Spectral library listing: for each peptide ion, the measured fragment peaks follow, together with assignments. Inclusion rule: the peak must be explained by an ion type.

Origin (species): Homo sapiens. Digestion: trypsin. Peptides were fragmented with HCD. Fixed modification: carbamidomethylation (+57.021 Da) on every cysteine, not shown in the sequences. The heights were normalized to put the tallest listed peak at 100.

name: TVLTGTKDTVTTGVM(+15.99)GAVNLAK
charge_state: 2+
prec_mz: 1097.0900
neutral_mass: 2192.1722
msms:
  129.103: 96  # y1-H2O
  130.087: 18  # y1-NH3
  147.113: 31  # y1
  173.129: 92  # a2
  200.139: 17  # y2-H2O
  201.124: 100  # b2
  218.150: 32  # y2
  228.135: 16  # internal GAV
  276.102: 10  # internal M(+15.99)GA
  314.209: 25  # b3
  331.233: 17  # y3
  415.253: 10  # b4
  428.254: 13  # y4-NH3
  445.278: 33  # y4
  544.346: 18  # y5
  555.310: 10  # b6-H2O
  755.445: 14  # y8-CH4SO
  798.427: 10  # b8-H2O
  816.445: 24  # b8
  899.478: 9  # b9-H2O
  917.490: 9  # b9
  975.520: 10  # y10
  998.541: 9  # b10-H2O
  1016.554: 14  # b10
  1065.100: 14  # precursor-CH4SO++
  1076.572: 10  # y11
  1177.621: 13  # y12
P(correct): 0.99

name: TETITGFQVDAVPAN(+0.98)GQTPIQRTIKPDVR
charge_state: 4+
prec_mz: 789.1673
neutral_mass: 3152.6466
msms:
  120.081: 4  # immonium F
  203.103: 10  # a2
  231.097: 10  # b2
  274.188: 19  # y2
  286.142: 5  # internal VDA
  314.138: 5  # b3-H2O
  332.144: 10  # b3
  343.164: 3  # internal QVD
  427.226: 4  # b4-H2O
  445.236: 3  # b4
  546.286: 3  # b5
  603.309: 3  # b6
  631.350: 25  # y17+++
  732.366: 2  # b7-H2O
  750.382: 2  # b7
  804.961: 13  # y14++
  862.473: 15  # y15++
  897.998: 11  # y16++
  946.521: 100  # y17++
  977.510: 2  # b9
  996.049: 7  # y18++
  1089.085: 13  # y20++
  1138.617: 6  # y21++
  1163.604: 3  # b22++
P(correct): 0.98

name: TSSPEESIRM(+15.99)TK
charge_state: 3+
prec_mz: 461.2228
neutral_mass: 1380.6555
msms:
  102.055: 6  # immonium E
  116.070: 10  # y2-NH3++
  129.102: 12  # y1-H2O
  130.087: 10  # y1-NH3
  147.077: 6  # internal SS-CO
  147.113: 12  # y1
  157.098: 6  # internal SP-CO
  161.092: 34  # a2
  171.076: 18  # b2-H2O
  175.072: 4  # internal SS
  185.093: 5  # internal SP
  189.087: 22  # b2
  199.108: 7  # internal PE-CO
  227.103: 6  # internal PE
  258.109: 7  # b3-H2O
  356.147: 4  # internal PEE
  369.521: 14  # y9+++
  505.255: 10  # y8++
  521.779: 27  # y9-CH4SO++
  553.779: 100  # y9++
  565.295: 16  # y10-CH4SO++
  597.294: 66  # y10++
  640.810: 28  # y11++
  880.452: 8  # y7
  1009.494: 9  # y8
P(correct): 0.90

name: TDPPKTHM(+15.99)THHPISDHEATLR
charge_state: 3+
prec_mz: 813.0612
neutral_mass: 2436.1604
msms:
  175.119: 8  # y1
  189.088: 6  # a2
  217.083: 5  # b2
  314.135: 6  # b3
  323.208: 12  # internal PPK
  413.205: 7  # internal PISD
  460.289: 7  # y4
  569.796: 40  # y10++
  629.323: 13  # y11-H2O++
  638.327: 11  # y11++
  638.825: 16  # y11++ 13C
  708.685: 27  # y18+++
  726.391: 28  # y6
  741.037: 37  # y19+++
  741.370: 77  # y19+++ 13C
  748.370: 9  # y13-H2O++
  928.448: 24  # y8
  949.958: 9  # y16++
  950.456: 12  # y16++ 13C
  1030.526: 20  # y18-CH4SO++
  1062.534: 8  # y18++
  1120.584: 7  # y10-H2O
  1138.586: 100  # y10
  1275.647: 10  # y11
  1513.766: 8  # y13
P(correct): 0.99

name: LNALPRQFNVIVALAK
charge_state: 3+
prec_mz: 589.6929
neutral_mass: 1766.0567
msms:
  120.080: 12  # immonium F
  129.102: 12  # y1-H2O
  130.086: 8  # y1-NH3
  147.113: 18  # y1
  200.139: 21  # a2
  211.108: 14  # b2-NH3
  218.150: 31  # y2
  228.134: 52  # b2
  299.171: 48  # b3
  331.236: 13  # y3
  402.270: 17  # y4
  501.343: 16  # y5
  614.431: 14  # y6
  669.907: 10  # y12-NH3++
  678.411: 100  # y12++
  734.955: 28  # y13++
  770.473: 58  # y14++
  818.993: 7  # y15-NH3++
  827.498: 49  # y15++
  827.996: 62  # y15++ 13C
P(correct): 0.99